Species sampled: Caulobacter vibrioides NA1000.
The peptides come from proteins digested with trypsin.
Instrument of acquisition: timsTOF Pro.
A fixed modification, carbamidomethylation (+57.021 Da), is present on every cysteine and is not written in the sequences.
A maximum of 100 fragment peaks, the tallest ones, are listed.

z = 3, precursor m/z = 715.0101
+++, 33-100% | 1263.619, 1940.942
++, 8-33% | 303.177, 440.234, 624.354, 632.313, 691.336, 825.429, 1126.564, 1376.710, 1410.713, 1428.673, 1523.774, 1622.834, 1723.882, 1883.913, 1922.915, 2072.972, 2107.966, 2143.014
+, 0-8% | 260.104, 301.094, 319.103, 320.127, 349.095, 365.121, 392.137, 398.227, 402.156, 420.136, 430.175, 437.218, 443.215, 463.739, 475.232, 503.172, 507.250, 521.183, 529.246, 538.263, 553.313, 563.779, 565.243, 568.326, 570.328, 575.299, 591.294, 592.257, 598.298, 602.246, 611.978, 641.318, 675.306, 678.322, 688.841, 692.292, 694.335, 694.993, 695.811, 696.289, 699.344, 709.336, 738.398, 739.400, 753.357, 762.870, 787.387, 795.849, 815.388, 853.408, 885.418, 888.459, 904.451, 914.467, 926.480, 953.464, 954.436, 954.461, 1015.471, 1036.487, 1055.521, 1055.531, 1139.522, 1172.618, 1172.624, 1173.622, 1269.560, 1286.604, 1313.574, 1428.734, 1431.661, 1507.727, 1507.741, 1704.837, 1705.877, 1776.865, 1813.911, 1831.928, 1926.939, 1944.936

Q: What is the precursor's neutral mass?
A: A neutral mass of 2142.008 Da follows from (m/z − 1.00728) × 3.

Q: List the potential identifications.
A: {"AMGCTVFIHAETSNAIHGAR": "99%"}

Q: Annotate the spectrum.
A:
y18	1940.942
y12	1263.619
y16	1723.882
y14	1523.774
y17	1883.913
y4	440.234
y3	303.177
precursor	2143.014
y15	1622.834
y11	1126.564
y12++	632.313
y8	825.429
y13	1376.710
y6	624.354
y18-H2O	1922.915
y9	926.480
b3	260.104
y5	553.313
y11++	563.779
y19++	1036.487
y16-H2O	1705.877
b6-H2O	602.246
y10	1055.521
b5	521.183
b4	420.136
precursor-NH3+++	709.336
b5-H2O	503.172
y7	738.398
y9++	463.739
b15++	795.849
Apparently also in the isolation window: AAFGQAEYDITDK, 2+, precursor 714.84. Ions: b5 475.232, y5 591.294, b7 675.306, y8 954.436, y10 1139.522